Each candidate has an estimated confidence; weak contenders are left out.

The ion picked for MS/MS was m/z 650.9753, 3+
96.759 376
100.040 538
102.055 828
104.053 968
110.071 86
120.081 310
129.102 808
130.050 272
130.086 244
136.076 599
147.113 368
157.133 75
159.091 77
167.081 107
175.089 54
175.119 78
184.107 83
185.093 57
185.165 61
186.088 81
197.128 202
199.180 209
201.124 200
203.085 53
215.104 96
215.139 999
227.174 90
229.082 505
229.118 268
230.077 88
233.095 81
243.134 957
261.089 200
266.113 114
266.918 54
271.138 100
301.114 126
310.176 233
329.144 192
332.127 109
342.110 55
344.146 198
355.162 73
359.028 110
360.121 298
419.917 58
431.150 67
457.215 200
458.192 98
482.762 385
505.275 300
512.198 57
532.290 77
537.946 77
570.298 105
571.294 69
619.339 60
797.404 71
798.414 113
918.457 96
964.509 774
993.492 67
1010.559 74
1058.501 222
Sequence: [Acetyl]-GEMANDVEVPTFKGEGTK 0.90
Theoretical neutral mass: 1949.9041 Da
Cleavages seen: 7 of 17
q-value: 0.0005
Precursor neutral mass: 1949.904 Da
Order not fixed by the main ion series: A4-E8, P10-F12, K13-T17
Ions assigned: imm. M (104.053) | imm. E (102.055) | y1-18 (129.102) | y9 (964.509) | b1 (100.040) | b2 (229.082) | y9(2+) (482.762) | y1 (147.113) | imm. F (120.081) | b3 (360.121) | y1-17 (130.086) | y6(2+) (310.176) | internal DVE (344.146) | internal NDV (329.144) | internal AND (301.114) | a3 (332.127) | y10(2+) (532.290) | y6 (619.339) | b3-18 (342.110)

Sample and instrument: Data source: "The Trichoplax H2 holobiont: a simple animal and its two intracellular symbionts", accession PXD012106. The origin of the sample is Trichoplax sp. H2. Conditions of this sample: material: whole animals. Protease for the digest: trypsin. Instrument = Q Exactive; fragmentation = HCD.